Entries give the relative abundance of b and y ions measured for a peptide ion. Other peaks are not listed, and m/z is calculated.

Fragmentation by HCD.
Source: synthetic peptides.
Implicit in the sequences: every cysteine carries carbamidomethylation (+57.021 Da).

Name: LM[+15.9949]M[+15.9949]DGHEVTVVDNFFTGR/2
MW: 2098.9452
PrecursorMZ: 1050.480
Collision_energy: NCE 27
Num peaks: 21
232.140 21 y(2)
261.127 14 b(2)
333.188 22 y(3)
480.257 20 y(4)
523.189 28 b(4)
717.269 45 b(6)
741.368 85 y(6)
789.389 22 y(14)^2+
846.312 27 b(7)
846.902 21 y(15)^2+
856.395 62 y(7)
920.420 85 y(16)^2+
945.380 43 b(8)
955.463 76 y(8)
993.938 18 y(17)^2+
1054.532 54 y(9)
1155.579 100 y(10)
1244.565 19 b(11)
1254.648 65 y(11)
1383.690 64 y(12)
1577.771 48 y(14)

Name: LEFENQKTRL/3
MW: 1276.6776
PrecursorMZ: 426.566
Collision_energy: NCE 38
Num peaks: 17
132.102 4 y(1)
243.134 19 b(2)
259.176 3 y(4)^2+
288.203 30 y(2)
323.206 3 y(5)^2+
380.227 15 y(6)^2+
389.251 88 y(3)
390.202 1 b(3)
444.749 10 y(7)^2+
517.346 92 y(4)
518.283 12 y(8)^2+
573.799 6 b(9)^2+
582.804 2 y(9)^2+
645.404 57 y(5)
759.447 100 y(6)
888.490 59 y(7)
1035.558 4 y(8)

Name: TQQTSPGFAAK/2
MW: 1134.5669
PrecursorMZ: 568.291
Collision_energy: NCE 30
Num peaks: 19
147.113 10 y(1)
218.150 5 y(2)
230.114 100 b(2)
247.142 3 y(5)^2+
289.187 9 y(3)
295.668 4 y(6)^2+
339.184 1 y(7)^2+
358.172 17 b(3)
436.255 2 y(4)
453.738 7 y(9)^2+
459.220 6 b(4)
493.277 3 y(5)
517.767 6 y(10)^2+
546.252 4 b(5)
590.330 46 y(6)
677.362 32 y(7)
778.409 56 y(8)
847.394 2 b(8)
906.468 85 y(9)

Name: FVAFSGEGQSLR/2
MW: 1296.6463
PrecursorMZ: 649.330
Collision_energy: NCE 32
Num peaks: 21
175.119 10 y(1)
247.144 100 b(2)
288.203 3 y(2)
318.181 46 b(3)
373.693 1 y(7)^2+
375.235 7 y(3)
417.209 3 y(8)^2+
465.250 1 b(4)
490.743 2 y(9)^2+
503.294 3 y(4)
526.262 1 y(10)^2+
552.282 1 b(5)
560.315 28 y(5)
575.796 1 y(11)^2+
609.303 1 b(6)
689.358 8 y(6)
746.379 40 y(7)
833.411 80 y(8)
980.480 47 y(9)
1051.517 96 y(10)
1150.585 3 y(11)

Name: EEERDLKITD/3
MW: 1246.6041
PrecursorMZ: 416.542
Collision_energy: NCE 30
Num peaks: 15
134.045 100 y(1)
235.092 62 y(2)
259.092 3 b(2)
295.181 1 y(5)^2+
348.177 5 y(3)
430.745 35 y(7)^2+
476.271 29 y(4)
495.267 37 y(8)^2+
507.267 1 b(8)^2+
544.236 2 b(4)
559.788 13 y(9)^2+
589.356 3 y(5)
659.263 1 b(5)
704.383 2 y(6)
900.442 2 b(7)